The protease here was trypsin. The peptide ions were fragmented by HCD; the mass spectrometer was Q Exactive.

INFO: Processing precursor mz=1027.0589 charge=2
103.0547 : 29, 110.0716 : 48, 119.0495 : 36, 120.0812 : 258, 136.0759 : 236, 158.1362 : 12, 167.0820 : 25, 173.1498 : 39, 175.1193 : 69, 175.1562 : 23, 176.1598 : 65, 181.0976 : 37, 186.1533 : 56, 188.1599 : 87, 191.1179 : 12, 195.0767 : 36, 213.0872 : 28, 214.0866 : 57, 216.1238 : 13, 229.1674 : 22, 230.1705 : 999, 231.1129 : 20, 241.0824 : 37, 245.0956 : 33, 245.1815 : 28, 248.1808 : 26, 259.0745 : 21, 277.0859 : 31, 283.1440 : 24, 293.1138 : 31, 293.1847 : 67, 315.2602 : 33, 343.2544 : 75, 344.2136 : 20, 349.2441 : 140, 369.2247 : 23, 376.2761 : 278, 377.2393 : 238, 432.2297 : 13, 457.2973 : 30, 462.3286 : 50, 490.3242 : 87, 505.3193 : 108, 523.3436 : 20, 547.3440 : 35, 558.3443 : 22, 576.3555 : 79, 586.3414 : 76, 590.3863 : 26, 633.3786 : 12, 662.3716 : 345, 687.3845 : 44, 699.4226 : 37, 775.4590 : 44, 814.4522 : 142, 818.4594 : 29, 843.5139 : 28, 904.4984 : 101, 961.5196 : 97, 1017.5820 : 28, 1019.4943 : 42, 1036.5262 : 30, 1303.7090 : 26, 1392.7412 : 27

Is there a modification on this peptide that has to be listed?
Yes, the peptide carries a TMT 6/10/11-plex tag on the N-terminus, dioxidation on W8 and a TMT 6/10/11-plex tag on K13.

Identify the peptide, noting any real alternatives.
[+229.1629]-FLGDIEIW[+31.9898]NQAEK[+229.1629]
Match confidence: highly likely, 90%

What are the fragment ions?
120.0812	Imm-F
230.1705	tag ion
349.2441	a1
376.2761	y1
377.2393	b1
462.3286	a2
490.3242	b2
505.3193	y2
547.3440	b3
558.3443	y3-H2O
576.3555	y3
662.3716	b4
687.3845	y4-NH3
775.4590	b5
818.4594	y5
904.4984	b6
1017.5820	b7
1019.4943	y6-NH3
1036.5262	y6

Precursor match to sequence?
The expected m/z is 1027.0540, making the error +4.8 ppm.